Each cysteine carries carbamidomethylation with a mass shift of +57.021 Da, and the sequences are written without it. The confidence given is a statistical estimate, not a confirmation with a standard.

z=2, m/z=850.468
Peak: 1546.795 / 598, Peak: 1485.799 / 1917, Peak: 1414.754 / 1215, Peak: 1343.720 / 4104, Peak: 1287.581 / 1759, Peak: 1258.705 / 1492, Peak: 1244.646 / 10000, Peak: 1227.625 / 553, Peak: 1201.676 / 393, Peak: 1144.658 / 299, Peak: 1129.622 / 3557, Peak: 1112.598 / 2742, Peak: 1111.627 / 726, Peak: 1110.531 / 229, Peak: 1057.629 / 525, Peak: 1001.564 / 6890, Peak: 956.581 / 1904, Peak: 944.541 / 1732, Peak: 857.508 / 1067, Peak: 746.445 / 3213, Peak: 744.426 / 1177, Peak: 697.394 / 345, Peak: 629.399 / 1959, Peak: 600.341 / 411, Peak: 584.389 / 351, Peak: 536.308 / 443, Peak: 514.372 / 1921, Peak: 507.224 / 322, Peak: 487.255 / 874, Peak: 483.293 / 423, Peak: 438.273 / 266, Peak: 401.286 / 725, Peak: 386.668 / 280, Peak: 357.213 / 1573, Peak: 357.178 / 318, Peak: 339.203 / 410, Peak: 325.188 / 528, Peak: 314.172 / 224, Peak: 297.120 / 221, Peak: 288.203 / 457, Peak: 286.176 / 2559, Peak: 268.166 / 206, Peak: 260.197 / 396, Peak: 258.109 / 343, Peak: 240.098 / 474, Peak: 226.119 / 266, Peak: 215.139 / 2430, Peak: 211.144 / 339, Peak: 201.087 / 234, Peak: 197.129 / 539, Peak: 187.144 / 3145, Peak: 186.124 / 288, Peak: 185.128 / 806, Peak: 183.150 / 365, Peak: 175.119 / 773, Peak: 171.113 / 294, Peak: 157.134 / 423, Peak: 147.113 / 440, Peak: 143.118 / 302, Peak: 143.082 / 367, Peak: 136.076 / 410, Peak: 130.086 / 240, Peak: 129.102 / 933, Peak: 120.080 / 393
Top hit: TIAAVDQGSIDDIILR, 99%
Modifications: none | Formula: C73H126N20O26 | Matched intensity: 72% | Bonds covered: 14 of 15 | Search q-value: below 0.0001 | Observed mass: 1698.921 Da | Residues the ladder does not order: T1-I2
Assignments:
143.082 internal AA
143.118 internal AV-CO
157.134 internal IA-CO
171.113 internal AV
175.119 y1
185.128 internal IA
187.144 a2
197.129 b2-H2O
215.139 b2
268.166 b3-H2O
286.176 b3
288.203 y2
339.203 b4-H2O
357.178 internal AAVD
357.213 b4
401.286 y3
438.273 b5-H2O
514.372 y4
629.399 y5
744.426 y6
857.508 y7
944.541 y8
1001.564 y9
1112.598 y10-NH3
1129.622 y10
1227.625 y11-NH3
1244.646 y11
1343.720 y12
1414.754 y13
1485.799 y14

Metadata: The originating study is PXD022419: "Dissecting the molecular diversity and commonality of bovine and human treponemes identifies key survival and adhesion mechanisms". The digestion used trypsin. Instrument for these spectra: Q Exactive.